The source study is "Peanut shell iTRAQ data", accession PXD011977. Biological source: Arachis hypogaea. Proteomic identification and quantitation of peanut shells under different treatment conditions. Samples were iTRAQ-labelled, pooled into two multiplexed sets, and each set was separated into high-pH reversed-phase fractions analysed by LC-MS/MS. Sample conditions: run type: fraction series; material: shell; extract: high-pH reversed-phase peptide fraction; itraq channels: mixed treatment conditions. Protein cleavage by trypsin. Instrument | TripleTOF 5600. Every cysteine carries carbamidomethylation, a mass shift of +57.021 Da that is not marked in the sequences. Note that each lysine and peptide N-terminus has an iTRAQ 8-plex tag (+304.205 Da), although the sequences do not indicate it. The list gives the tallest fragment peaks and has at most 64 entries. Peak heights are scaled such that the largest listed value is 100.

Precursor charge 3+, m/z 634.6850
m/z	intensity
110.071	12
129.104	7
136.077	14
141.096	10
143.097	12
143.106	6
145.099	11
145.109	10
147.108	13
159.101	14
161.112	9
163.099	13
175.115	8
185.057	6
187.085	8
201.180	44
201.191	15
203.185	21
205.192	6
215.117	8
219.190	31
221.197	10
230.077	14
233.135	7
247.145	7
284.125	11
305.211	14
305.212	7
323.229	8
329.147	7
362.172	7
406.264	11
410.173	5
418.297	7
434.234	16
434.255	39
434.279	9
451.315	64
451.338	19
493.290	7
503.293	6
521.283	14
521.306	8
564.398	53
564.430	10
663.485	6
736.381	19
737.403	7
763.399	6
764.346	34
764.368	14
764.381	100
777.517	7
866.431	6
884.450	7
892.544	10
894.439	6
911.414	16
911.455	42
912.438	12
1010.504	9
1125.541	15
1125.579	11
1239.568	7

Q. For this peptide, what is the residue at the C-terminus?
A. K, that is, lysine.

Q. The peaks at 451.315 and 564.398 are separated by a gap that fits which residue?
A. Gap: 113.083 | Match: leucine or isoleucine (L/I) | Residue mass: 113.084

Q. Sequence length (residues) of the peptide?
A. 11 residues long.

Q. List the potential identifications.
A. ESNEFVDNVLK (prob. 99%)

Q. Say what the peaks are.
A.
- 305.211: intact tag
- 362.172: internal-FVD
- 406.264: a1
- 434.255: b1
- 451.315: y1
- 493.290: a2
- 521.283: b2
- 564.398: y2
- 764.368: b4
- 777.517: y4
- 892.544: y5
- 911.455: b5
- 1010.504: b6
- 1125.541: b7
- 1239.568: b8

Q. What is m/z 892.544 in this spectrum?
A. m/z 892.544: y5, the last 5 residues (DNVLK), charge 1+.

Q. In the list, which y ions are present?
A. y1, y2, y4 and y5.

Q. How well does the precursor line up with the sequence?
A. The deviation from the calculated m/z of 634.6858 is -1.3 ppm.